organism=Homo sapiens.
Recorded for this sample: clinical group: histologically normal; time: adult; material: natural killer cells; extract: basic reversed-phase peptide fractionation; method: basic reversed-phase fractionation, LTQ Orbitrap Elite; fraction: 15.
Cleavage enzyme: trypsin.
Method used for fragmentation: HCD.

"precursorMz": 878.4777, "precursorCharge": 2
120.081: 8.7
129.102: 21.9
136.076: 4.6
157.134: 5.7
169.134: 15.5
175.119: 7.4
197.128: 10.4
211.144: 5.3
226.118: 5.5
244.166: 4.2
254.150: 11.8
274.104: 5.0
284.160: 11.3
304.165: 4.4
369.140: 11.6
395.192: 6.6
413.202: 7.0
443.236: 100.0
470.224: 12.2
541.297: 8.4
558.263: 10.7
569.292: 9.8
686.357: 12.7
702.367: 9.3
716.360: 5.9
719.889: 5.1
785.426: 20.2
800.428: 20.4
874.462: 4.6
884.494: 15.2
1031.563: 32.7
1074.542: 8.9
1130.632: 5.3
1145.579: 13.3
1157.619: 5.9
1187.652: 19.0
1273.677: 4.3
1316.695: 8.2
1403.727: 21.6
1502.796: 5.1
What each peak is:
175.12: y(1) +R
443.24: y(4) +PNG
558.26: y(5) +D
686.36: y(6) +K
785.43: y(7) +V
884.49: y(8) +V
1031.56: y(9) +F
1130.63: y(10) +V
1187.65: y(11) +G
1316.70: y(12) +E
1403.73: y(13) +S
702.37: y(13)^2
1502.80: y(14) +V
800.43: y(15)^2 +P
254.15: b(2) +[+43.0058]-LP
569.29: b(5) +VSE
129.10: a(1)
541.30: a(5)
169.13: int PV-28
197.13: int PV
274.10: int SEG
284.16: int PVS
304.17: int GVF
413.20: int PVSE
470.22: int PVSEG
120.08: F immonium
Proposed sequence: [+43.0058]-LPVSEGVFVVKDPNGR
Confidence: very strong, 99%
Other candidates: none found
Mods: carbamylation on the N-terminus
Formula: C78H126N22O24
Calculated monoisotopic mass: 1754.9315 Da
Mass error: +5.3 ppm
Intensity explained: 82%
Taxon: Homo sapiens
Neutral mass: 1754.941 Da
Residues whose order the peaks leave open: P13-G15